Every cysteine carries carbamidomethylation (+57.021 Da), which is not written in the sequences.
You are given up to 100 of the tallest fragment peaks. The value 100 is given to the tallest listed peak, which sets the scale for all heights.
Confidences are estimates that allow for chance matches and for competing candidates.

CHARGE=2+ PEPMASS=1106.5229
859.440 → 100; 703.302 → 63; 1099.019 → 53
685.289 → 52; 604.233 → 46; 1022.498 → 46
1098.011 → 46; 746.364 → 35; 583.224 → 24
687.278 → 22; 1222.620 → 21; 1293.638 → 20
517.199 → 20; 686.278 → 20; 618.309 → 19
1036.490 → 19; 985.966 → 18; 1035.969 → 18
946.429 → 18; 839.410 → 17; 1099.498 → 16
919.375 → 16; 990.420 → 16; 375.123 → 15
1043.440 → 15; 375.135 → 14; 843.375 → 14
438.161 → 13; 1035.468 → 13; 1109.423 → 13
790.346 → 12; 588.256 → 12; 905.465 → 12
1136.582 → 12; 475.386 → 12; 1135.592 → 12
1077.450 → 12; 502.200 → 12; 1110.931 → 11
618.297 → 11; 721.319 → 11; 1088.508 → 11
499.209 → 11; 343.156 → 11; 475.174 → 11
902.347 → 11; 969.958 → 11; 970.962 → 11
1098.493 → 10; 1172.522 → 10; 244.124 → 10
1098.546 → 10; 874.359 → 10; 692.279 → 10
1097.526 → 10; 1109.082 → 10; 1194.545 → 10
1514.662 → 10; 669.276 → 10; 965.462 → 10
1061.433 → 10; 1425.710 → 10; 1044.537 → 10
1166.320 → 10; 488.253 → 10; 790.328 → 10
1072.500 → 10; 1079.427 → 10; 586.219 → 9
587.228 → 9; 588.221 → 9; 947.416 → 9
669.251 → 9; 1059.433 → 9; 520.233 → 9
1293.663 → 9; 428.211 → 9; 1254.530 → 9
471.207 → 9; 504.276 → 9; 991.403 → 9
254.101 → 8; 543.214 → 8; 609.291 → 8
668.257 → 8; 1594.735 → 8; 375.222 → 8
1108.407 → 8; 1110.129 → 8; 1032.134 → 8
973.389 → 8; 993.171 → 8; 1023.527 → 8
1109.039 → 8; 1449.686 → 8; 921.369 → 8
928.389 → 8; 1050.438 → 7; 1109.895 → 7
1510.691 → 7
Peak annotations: {"y3+ +LDK": 375.22, "y5+ +DQ": 618.31, "y6+ +Q": 746.36, "y7+ +L": 859.44, "y8+ +Y": 1022.50, "y9+ +L": 1135.59, "y10+ +S": 1222.62, "y11+ +A": 1293.66, "y16++": 905.47, "y17++ +E": 969.96, "y18++ +M": 1035.47, "b5+": 517.20, "b6+ +S": 604.23, "b7+ +V": 703.30, "b8+ +S": 790.35, "b9+ +E": 919.38, "b10+ +A": 990.42, "b11+ +S": 1077.45, "b15+": 1594.74, "y2-H2O+": 244.12, "y15-H2O++": 839.41, "b6-H2O+": 586.22, "b7-H2O+": 685.29, "b7-NH3+": 686.28, "b9-NH3+": 902.35, "b10-NH3+": 973.39, "b11-H2O+": 1059.43, "b12-H2O+": 1172.52, "b14-NH3+": 1449.69, "parent-H2O++": 1097.53, "parent-NH3++": 1098.01, "int. YLQD": 520.23, "y18++ iso1": 1035.97}
Top hit: AAMENSVSEASLYLQDQLDK (confidence 99%)
PTMs: none
Chemical formula: C93H150N24O36S
Calculated mass: 2211.0365 Da
Precursor mass error: -2.4 ppm
Share of listed intensity explained: 48%
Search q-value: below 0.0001
Stretches of unproven order: D16-Q17, L18-K20

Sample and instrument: Peptides were produced with trypsin as the protease. The experiment used timsTOF Pro as its mass spectrometer.